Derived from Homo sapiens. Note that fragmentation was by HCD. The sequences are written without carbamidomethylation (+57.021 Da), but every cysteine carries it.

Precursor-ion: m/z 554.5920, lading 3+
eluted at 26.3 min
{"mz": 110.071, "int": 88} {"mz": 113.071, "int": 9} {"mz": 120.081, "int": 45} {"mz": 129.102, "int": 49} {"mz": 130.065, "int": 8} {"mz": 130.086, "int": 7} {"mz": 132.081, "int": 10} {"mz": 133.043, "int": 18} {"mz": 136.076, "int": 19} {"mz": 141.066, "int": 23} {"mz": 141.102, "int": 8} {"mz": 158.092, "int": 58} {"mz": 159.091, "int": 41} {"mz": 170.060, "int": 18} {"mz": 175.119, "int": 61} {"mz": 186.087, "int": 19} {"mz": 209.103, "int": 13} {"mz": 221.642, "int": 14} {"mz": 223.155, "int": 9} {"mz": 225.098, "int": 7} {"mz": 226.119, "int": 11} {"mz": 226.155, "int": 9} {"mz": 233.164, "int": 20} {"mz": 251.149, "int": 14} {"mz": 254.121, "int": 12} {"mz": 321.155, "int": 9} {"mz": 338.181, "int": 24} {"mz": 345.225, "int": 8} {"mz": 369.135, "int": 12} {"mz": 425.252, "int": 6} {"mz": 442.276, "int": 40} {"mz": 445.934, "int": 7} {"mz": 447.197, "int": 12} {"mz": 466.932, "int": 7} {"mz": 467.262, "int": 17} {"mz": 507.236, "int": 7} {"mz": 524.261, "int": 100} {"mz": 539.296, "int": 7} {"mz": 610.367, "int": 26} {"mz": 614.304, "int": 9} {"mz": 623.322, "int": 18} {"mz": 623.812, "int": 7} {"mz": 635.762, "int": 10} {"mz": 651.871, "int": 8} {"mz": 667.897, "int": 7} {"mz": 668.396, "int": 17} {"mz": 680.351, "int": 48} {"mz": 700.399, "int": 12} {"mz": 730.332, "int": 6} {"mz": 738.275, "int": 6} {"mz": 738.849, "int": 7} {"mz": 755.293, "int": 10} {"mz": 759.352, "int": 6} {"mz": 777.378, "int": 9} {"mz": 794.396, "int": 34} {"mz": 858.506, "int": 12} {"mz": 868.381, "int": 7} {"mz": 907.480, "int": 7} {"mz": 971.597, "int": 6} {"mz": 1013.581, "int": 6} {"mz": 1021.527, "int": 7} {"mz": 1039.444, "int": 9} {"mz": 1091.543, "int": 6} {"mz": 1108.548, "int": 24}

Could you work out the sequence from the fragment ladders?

The precursor at m/z 554.5920, charge 3+, has a neutral mass of 1660.754 Da.

y series | from C-terminus | start H2O + H+ (19.018):
y1 175.119: +156.101 = R
y2 338.181: +163.062 = Y
y3 524.261: +186.080 = W
y4 623.322: +99.061 = V
y5 680.351: +57.029 = G
y6 794.396: +114.045 = N
y7 907.480: +113.084 = L/I
y8 1021.527: +114.047 = N
y9 1108.548: +87.021 = S
Intact peptide (MH+) less the final y ion: 553.21 = a gap of unknown composition

From a start of one proton (1.007), the b ions read from the N-terminal end:
b2 186.087: +185.080 = a gap that could be A + N, or G + Q
b? 755.293: +569.206 = a gap of unknown composition
b? 868.381: +113.088 = L/I
b? 1039.444: +171.063 = a gap that could be G + N

Joining the ladders at b 186.087 and y 1108.548: 368.13 = a gap of unknown composition

The steps fix <185.080><368.13>SNLNGVWYR, where a mass stands for residues that they leave open. Leu and Ile weigh the same, so both are written L.

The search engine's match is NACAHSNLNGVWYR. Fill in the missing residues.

185.080: NA, 185.080 by calculation
368.13: C[Carbamidomethyl]AH, 368.127 by calculation
Total: 1660.753 Da calculated, 1660.754 Da from the precursor.

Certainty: 0.99
Peak labels: 110.071 = imm. H, 133.043 = imm. C(cam), 136.076 = imm. Y, 158.092 = a2, 159.091 = imm. W, 175.119 = y1, 186.087 = b2, 209.103 = internal AH, 225.098 = internal HS, 254.121 = y3-NH3++, 321.155 = y2-NH3, 338.181 = y2, 369.135 = internal CAH, 507.236 = y3-NH3, 524.261 = y3, 614.304 = y10-H2O++, 623.322 = y4, 680.351 = y5, 730.332 = y12-NH3++, 738.275 = b7-NH3, 738.849 = y12++, 755.293 = b7, 777.378 = y6-NH3, 794.396 = y6, 868.381 = b8, 907.480 = y7, 1021.527 = y8, 1039.444 = b10, 1091.543 = y9-NH3, 1108.548 = y9